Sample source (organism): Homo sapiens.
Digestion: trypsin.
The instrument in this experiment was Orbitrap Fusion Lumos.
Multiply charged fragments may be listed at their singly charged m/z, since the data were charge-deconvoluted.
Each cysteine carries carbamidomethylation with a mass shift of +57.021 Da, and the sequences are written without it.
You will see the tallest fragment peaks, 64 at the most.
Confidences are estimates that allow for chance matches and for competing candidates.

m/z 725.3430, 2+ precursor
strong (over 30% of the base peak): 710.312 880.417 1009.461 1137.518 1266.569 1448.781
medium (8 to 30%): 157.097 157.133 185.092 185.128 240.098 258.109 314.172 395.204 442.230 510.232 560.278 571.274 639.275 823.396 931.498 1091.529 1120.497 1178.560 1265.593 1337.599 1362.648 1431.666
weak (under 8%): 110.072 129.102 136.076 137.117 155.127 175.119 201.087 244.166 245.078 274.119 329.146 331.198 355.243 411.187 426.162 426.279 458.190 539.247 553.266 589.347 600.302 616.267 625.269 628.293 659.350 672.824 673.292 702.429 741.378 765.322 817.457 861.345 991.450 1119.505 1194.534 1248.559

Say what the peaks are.
136.08 [imm. Y] | 137.12 [y1-H2O] | 155.13 [y1] | 157.10 [a2] | 185.09 [b2] | 355.24 [y3] | 426.28 [y4] | 589.35 [y5] | 672.82 [y12-H2O²⁺] | 702.43 [y6] | 817.46 [y7] | 861.35 [b8] | 931.50 [y8] | 1091.53 [y9] | 1178.56 [y10] | 1248.56 [y11-NH3] | 1265.59 [y11] | 1362.65 [y12]

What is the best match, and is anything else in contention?
SPSSCNDLYATVK[+8.0142]
ID confidence: 0.99

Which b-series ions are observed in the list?
b2 and b8.

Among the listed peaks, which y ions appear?
y1, y3, y4, y5, y6, y7, y8, y9, y10, y11 and y12.